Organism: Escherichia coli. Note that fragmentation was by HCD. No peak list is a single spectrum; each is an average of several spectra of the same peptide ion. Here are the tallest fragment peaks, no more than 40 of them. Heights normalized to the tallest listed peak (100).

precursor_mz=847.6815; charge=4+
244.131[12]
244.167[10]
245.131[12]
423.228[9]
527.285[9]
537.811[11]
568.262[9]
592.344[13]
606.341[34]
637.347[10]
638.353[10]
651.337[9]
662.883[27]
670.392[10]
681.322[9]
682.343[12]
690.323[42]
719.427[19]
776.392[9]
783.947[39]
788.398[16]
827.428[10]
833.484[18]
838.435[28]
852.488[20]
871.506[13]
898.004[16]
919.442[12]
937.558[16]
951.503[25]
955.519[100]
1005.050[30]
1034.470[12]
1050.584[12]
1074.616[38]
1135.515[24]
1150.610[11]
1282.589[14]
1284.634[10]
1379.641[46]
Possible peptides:
1. DALTRIPGIHHILEVEDVPFTDMHDIFEK [confident, 99%]
Modifications: none | Molecular formula: C153H235N39O46S | Intensity explained: 74% | Bonds covered: 18 of 28 | From protein: tRNA sulfurtransferase (thiI, P77718) | Taxon: Escherichia coli | Residues whose order the peaks leave open: D1-I6, P7-I9, D25-I26, F27-K29
Ion assignments:
m/z 423.23: y3
m/z 651.34: y5
m/z 788.40: y6
m/z 919.44: y7
m/z 1034.47: y8
m/z 1135.52: y9
m/z 568.26: y9++
m/z 1282.59: y10
m/z 1379.64: y11
m/z 690.32: y11++
m/z 670.39: b6
m/z 937.56: b9
m/z 1074.62: b10
m/z 537.81: b10++
m/z 606.34: b11++
m/z 662.88: b12++
m/z 719.43: b13++
m/z 783.95: b14++
m/z 833.48: b15++
m/z 898.00: b16++
m/z 955.52: b17++
m/z 637.35: b17+++
m/z 1005.05: b18++
m/z 681.32: y11-H2O++
m/z 245.13: int(PF)